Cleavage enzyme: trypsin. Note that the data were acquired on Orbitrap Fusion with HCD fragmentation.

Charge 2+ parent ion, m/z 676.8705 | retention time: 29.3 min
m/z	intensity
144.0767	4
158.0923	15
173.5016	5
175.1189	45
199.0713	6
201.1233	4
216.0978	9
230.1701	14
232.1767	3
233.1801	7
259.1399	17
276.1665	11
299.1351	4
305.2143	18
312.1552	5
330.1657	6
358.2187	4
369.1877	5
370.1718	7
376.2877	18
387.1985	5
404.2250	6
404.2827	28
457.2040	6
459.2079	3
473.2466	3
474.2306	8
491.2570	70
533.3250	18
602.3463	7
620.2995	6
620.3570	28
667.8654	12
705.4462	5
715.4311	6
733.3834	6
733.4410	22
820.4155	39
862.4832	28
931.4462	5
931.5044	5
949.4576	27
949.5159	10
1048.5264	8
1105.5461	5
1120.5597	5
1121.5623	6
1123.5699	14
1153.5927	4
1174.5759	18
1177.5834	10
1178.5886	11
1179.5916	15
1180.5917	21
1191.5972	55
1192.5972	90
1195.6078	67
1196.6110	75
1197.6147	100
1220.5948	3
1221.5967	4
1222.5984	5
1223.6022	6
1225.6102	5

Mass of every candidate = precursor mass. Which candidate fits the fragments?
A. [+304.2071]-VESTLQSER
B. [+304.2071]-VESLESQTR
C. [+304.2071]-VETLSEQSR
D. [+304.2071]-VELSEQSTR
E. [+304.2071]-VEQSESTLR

Option B. Matched b and y ions: 7 for A, 14 for B, 5 for C, 10 for D and 5 for E.

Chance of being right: 0.99
Matched peaks: 158.09 y1-NH3+, 175.12 y1+, 201.12 int. SL, 216.10 int. SQ, 259.14 y2-NH3+, 276.17 y2+, 305.21 tag ion, 312.16 int. ESL-H2O, 330.17 int. ESL, 376.29 a1+, 387.20 y3-NH3+, 404.23 y3+, 404.28 b1+, 459.21 int. ESLE, 473.25 y4-H2O+, 474.23 y4-NH3+, 491.26 y4+, 533.33 b2+, 602.35 b3-H2O+, 620.30 y5+, 620.36 b3+, 667.87 precursor-H2O++, 705.45 a4+, 715.43 b4-H2O+, 733.38 y6+, 733.44 b4+, 820.42 y7+, 862.48 b5+, 931.45 y8-H2O+, 931.50 b6-H2O+, 949.46 y8+, 949.52 b6+